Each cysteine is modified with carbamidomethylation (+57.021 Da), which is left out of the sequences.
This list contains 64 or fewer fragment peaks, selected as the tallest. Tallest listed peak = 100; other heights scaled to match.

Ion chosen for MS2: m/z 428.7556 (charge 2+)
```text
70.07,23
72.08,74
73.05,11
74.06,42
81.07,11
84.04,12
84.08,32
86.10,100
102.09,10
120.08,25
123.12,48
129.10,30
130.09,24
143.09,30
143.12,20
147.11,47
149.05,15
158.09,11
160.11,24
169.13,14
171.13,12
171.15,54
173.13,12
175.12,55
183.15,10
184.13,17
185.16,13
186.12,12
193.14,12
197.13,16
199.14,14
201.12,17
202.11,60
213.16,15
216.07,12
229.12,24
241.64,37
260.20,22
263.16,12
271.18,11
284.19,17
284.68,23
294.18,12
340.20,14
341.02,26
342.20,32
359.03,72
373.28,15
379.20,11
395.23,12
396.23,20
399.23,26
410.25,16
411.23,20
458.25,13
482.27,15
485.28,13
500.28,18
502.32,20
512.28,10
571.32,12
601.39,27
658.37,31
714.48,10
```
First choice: VVTVWPR
Reliability: 75%
Other candidates: something unlisted - 25%
What each peak is: 175.12 -> y1, 458.25 -> y3, 658.37 -> y5, 199.14 -> b2, 158.09 -> y1-17, 171.15 -> a2, 70.07 -> imm P, 72.08 -> imm V, 74.06 -> imm T

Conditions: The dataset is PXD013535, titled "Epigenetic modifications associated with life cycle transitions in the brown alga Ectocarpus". Biological source: Ectocarpus siliculosus. Recorded for this sample: strain: Ec32; material: histones from isolated nuclei; extract: acid-extracted histones, SDS-PAGE gel band, protease digest. Digestion protease: trypsin. Instrument: Q Exactive HF-X (fragmentation by HCD).